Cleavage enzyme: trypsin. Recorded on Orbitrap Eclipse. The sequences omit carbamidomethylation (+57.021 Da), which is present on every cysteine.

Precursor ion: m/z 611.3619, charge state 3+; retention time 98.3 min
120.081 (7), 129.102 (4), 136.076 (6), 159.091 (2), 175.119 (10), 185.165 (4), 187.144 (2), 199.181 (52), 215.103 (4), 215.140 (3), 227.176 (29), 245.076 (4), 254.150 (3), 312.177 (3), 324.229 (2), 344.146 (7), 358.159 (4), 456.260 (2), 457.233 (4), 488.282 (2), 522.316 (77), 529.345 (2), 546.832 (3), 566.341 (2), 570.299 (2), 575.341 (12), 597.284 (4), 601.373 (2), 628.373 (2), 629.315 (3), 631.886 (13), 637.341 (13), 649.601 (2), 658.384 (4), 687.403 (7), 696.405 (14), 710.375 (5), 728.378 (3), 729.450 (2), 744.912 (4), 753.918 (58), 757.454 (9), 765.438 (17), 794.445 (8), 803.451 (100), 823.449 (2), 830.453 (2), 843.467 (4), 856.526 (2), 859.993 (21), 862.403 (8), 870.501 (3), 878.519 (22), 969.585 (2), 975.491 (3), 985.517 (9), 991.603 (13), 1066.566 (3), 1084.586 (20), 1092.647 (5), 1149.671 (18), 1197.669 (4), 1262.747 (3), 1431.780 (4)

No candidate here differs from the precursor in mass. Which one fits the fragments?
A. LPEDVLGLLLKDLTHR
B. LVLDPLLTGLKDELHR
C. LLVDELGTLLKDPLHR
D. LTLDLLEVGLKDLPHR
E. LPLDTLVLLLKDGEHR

C
Matching the b and y ions to the spectrum gives 3 for A, 5 for B, 18 for C, 8 for D and 4 for E.

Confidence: confident, 99%
Fragment matches: 803.451 is y14 2+; 522.316 is y4; 753.918 is y13 2+; 199.181 is a2; 227.176 is b2; 878.519 is y7; 859.993 is y15 2+; 1149.671 is y10; 765.438 is y6; 696.405 is y12 2+; 637.341 is y5; 991.603 is y8; 631.886 is y11 2+; 575.341 is y10 2+; 175.119 is y1; 794.445 is y14-H2O 2+; 344.146 is internal VDE; 687.403 is y12-H2O 2+; 1092.647 is y9; 245.076 is internal DE; 215.103 is internal VD; 358.159 is internal DEL; 744.912 is y13-H2O 2+; 457.233 is internal LVDE; 215.140 is internal TL; 312.177 is y2; 1262.747 is y11; 546.832 is y9 2+; 823.449 is b8-H2O; 187.144 is internal TL-CO; 566.341 is y10-H2O 2+